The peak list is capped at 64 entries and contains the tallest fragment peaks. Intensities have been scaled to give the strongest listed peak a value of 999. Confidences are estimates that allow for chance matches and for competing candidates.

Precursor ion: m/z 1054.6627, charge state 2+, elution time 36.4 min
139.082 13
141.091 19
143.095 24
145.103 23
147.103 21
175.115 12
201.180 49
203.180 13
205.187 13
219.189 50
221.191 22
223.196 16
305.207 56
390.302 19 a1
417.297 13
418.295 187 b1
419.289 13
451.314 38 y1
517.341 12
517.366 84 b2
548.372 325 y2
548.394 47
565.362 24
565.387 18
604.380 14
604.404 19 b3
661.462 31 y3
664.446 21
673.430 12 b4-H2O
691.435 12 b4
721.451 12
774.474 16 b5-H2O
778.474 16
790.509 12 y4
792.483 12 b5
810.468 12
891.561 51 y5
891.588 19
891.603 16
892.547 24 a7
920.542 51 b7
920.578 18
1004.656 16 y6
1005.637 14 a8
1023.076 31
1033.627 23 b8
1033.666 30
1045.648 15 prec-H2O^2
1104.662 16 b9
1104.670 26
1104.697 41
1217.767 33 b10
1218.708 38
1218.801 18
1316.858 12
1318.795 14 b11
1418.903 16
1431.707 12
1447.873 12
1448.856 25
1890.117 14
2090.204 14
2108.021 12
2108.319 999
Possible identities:
1. (itraq8)-IVSSTGALALTEIPK(itraq8) (99%)
Mass error: +18.7 ppm
Share of listed intensity explained: 35%
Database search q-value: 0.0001
Residues the ladder does not order: G6-A7

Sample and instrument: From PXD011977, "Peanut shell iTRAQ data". The specimen is from Arachis hypogaea. The sample: run type: fraction series; material: shell; extract: high-pH reversed-phase peptide fraction; itraq channels: mixed treatment conditions. Protein digestion was performed with trypsin. The measurements were made on TripleTOF 5600.